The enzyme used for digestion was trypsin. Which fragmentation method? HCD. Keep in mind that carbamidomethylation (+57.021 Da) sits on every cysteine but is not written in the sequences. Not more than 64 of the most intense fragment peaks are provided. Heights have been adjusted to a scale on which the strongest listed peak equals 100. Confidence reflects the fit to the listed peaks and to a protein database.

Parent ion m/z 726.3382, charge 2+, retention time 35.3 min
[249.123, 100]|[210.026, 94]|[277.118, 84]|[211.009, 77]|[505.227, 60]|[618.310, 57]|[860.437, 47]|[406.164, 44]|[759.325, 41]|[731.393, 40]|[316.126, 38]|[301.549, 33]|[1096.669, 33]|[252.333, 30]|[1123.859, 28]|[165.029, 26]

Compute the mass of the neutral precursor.
Applying (m/z − 1.00728) × 2 yields 1450.662 Da.

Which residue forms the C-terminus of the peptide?
K = lysine.

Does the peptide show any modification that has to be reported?
No.

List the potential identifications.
{"FEEWEILDNEK": "99%"}

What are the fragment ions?
249.123 a2 | 277.118 b2 | 406.164 b3 | 505.227 y4 | 618.310 y5 | 731.393 y6 | 860.437 y7

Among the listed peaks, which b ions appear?
b2 and b3.

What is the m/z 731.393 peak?
m/z 731.393 is assigned as y6, that is, the last 6 residues (ILDNEK), charge 1+.

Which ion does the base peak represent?
Assignment for m/z 249.123: a2, i.e. the first 2 residues (FE), charge 1+, minus CO.